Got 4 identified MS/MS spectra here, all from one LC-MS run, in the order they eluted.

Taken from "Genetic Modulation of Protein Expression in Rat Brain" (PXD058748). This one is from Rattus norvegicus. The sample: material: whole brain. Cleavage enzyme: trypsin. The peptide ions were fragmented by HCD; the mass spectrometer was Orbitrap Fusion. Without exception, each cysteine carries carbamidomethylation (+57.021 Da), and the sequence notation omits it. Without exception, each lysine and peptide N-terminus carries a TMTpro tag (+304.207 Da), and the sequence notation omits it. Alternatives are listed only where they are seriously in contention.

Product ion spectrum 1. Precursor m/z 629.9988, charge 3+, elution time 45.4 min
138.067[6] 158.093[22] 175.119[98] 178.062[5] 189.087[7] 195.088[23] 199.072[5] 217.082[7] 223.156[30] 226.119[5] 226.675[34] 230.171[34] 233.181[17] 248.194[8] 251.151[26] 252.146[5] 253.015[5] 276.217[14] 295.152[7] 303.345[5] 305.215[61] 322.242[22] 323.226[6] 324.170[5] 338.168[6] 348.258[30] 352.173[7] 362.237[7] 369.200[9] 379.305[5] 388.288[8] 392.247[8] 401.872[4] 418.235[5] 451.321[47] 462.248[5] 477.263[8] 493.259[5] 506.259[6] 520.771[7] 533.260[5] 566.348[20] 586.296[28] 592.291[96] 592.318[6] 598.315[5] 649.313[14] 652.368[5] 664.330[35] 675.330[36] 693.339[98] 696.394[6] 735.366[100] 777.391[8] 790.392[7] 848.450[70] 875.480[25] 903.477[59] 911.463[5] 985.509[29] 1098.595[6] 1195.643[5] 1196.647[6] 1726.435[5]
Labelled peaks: 158.093 -> y1-NH3; 175.119 -> y1; 189.087 -> int DT-CO; 195.088 -> int HG; 199.072 -> int DT-H2O; 217.082 -> int DT; 223.156 -> int LH-CO; 251.151 -> int LH; 295.152 -> y2-NH3; 305.215 -> whole tag; 352.173 -> y3-NH3; 362.237 -> b1; 369.200 -> y3; 477.263 -> b2; 493.259 -> y9++; 506.259 -> y4; 520.771 -> b7++; 592.291 -> b3; 664.330 -> y6; 675.330 -> b4-H2O; 693.339 -> b4; 735.366 -> y7; 790.392 -> b5; 848.450 -> y8; 875.480 -> a6; 903.477 -> b6; 985.509 -> y9; 1098.595 -> y10; 1195.643 -> y11; 1196.647 -> y11 13C
Match: GDDTPLHLAASHGHR - secure, 99%

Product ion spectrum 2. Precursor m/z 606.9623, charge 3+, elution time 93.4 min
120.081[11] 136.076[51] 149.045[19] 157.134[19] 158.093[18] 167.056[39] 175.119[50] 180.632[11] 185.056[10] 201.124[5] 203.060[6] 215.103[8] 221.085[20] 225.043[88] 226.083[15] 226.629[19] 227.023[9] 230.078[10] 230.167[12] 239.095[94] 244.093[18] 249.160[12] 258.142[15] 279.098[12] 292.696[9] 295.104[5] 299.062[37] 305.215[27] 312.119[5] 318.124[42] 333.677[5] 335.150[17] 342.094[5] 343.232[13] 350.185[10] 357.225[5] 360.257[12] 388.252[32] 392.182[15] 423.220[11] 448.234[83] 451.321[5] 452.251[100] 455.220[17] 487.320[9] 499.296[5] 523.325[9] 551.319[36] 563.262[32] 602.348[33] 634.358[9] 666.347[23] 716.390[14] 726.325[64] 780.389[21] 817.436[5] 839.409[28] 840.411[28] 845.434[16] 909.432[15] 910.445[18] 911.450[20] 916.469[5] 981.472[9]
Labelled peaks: 136.076 -> imm(Y); 158.093 -> y1-NH3; 175.119 -> y1; 215.103 -> int VD; 226.083 -> int NE-H2O; 230.078 -> int DN; 244.093 -> int NE; 279.098 -> int YD; 305.215 -> whole tag; 318.124 -> y2-NH3; 335.150 -> y2; 392.182 -> int IYD; 448.234 -> y3; 452.251 -> b1; 487.320 -> b2-CH4SO; 523.325 -> a2; 551.319 -> b2; 563.262 -> y4; 602.348 -> b3-CH4SO; 666.347 -> b3; 716.390 -> b4-CH4SO; 726.325 -> y5; 780.389 -> b4; 839.409 -> y6; 840.411 -> y6 13C; 845.434 -> b5-CH4SO; 909.432 -> b5; 910.445 -> y7; 911.450 -> y7 13C; 916.469 -> b6-CH4SO
Match: M(+15.99)VDNEAIYDICR - secure, 99%

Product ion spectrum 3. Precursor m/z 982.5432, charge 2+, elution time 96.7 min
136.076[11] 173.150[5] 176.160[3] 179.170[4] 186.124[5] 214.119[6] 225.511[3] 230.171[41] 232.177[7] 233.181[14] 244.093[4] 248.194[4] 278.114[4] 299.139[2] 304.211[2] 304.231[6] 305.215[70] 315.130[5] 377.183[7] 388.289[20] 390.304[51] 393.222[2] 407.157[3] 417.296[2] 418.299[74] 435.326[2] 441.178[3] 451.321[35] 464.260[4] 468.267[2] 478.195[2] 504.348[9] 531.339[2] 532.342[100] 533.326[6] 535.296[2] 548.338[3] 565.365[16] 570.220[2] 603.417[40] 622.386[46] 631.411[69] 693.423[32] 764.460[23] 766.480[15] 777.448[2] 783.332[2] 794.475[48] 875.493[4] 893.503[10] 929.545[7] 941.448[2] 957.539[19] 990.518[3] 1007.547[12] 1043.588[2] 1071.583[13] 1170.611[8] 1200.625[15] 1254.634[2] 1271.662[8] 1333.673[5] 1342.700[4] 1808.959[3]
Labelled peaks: 136.076 -> imm(Y); 186.124 -> int NV-CO; 214.119 -> int NV; 244.093 -> int NE; 278.114 -> int YN; 305.215 -> whole tag; 315.130 -> int NEA; 377.183 -> int NVY; 390.304 -> a1; 407.157 -> int YNE; 418.299 -> b1; 441.178 -> int YYN; 451.321 -> y1; 478.195 -> int YNEA; 504.348 -> a2; 532.342 -> b2; 548.338 -> y2-NH3; 565.365 -> y2; 570.220 -> int YYNE; 603.417 -> a3; 622.386 -> y3; 631.411 -> b3; 693.423 -> y4; 764.460 -> y5; 766.480 -> a4; 777.448 -> b4-NH3; 794.475 -> b4; 875.493 -> y6-H2O; 893.503 -> y6; 929.545 -> a5; 957.539 -> b5; 990.518 -> y7-NH3; 1007.547 -> y7; 1043.588 -> a6; 1071.583 -> b6; 1170.611 -> y8; 1200.625 -> b7; 1254.634 -> b8-NH3; 1271.662 -> b8; 1333.673 -> y9; 1342.700 -> b9
Match: INVYYNEAAGNK - secure, 99%

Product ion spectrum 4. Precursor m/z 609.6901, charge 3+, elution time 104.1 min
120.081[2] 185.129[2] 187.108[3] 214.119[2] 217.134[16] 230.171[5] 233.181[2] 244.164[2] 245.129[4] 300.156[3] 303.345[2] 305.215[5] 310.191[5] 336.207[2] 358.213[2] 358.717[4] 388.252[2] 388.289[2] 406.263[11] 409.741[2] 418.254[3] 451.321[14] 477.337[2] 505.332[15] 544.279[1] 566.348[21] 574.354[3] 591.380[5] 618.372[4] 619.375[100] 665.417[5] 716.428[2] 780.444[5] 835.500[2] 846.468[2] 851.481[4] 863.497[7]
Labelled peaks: 120.081 -> imm(F); 185.129 -> int LA; 214.119 -> int VN; 217.134 -> int PF-CO; 245.129 -> int PF; 300.156 -> int LAD; 305.215 -> whole tag; 358.213 -> int PFL; 406.263 -> b1; 451.321 -> y1; 477.337 -> a2; 505.332 -> b2; 544.279 -> int PFLAD; 566.348 -> y2; 591.380 -> a3; 619.375 -> b3; 665.417 -> y3; 716.428 -> b4; 780.444 -> y4; 835.500 -> a5; 846.468 -> b5-NH3; 851.481 -> y5; 863.497 -> b5
Match: TVNPFLADVDK - secure, 99%